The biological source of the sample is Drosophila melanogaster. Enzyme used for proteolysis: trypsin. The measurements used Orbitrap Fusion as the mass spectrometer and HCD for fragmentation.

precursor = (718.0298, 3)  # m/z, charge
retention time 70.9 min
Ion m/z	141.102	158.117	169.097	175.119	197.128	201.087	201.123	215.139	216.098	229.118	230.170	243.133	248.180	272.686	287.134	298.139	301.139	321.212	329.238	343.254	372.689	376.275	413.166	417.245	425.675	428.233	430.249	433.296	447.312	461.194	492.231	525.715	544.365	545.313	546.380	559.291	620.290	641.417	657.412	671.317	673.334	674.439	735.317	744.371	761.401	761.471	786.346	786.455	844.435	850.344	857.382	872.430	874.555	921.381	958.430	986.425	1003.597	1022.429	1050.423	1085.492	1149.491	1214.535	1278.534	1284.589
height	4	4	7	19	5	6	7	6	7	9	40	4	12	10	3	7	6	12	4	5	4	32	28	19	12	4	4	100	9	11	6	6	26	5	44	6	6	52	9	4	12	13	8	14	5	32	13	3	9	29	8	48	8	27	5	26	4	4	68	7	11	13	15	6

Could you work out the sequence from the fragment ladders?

The uncharged mass of the precursor at m/z 718.0298 (3+) is 2151.068 Da.

The y series is read from the C-terminus and starts from water plus a proton (19.018):
y1 376.275: +357.257 = K(+229.16)
y2 433.296: +57.021 = G
y3 546.380: +113.084 = L/I
y4 674.439: +128.059 = Q
y5 761.471: +87.032 = S
y6 874.555: +113.084 = L/I
y7 1003.597: +129.042 = E
Going from the last y ion to the whole peptide (MH+): 1148.48 = a gap of unknown composition

b series, N-terminal residue first, counted from a proton (1.007):
b2 492.231: +491.224 = a gap that may be D + M(+15.99), after taking off the terminal +229.16 (this step gives no order)
b3 620.290: +128.059 = Q
b4 735.317: +115.027 = D
b5 850.344: +115.027 = D
b6 921.381: +71.037 = A
b7 1050.423: +129.042 = E
b8 1149.491: +99.068 = V
b9 1278.534: +129.043 = E

That gives (491.224 Da)QDDAEVELSQLGK(tmt); these steps do not settle the rest. Any L could be I.

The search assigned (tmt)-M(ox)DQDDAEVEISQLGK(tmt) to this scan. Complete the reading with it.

491.224 Da is (tmt)-M(ox)D, whose residues add up to 491.225.
Total: 2151.077 Da calculated, 2151.068 Da from the precursor.

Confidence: 99%
Peak identities:
201.087 internal-AE
201.123 internal-IS
215.139 internal-EI-28
216.098 internal-SQ
229.118 internal-EV
230.170 tag ion
243.133 internal-EI
376.275 y1
428.233 b2-64
433.296 y2
492.231 b2
546.380 y3
620.290 b3
657.412 y4-17
671.317 b4-64
674.439 y4
735.317 b4
761.471 y5
786.346 b5-64
850.344 b5
857.382 b6-64
874.555 y6
921.381 b6
986.425 b7-64
1003.597 y7
1022.429 a7
1050.423 b7
1085.492 b8-64
1149.491 b8
1214.535 b9-64
1278.534 b9
Probable second peptide in the scan: (tmt)-AEENAQPAEDLLPPAK(tmt) (3+, m/z 717.73): b2 430.249, y2 447.312, y3 544.365, b3 559.291, y4 641.417, b4 673.334, b5 744.371, b6 872.430, b10 1284.589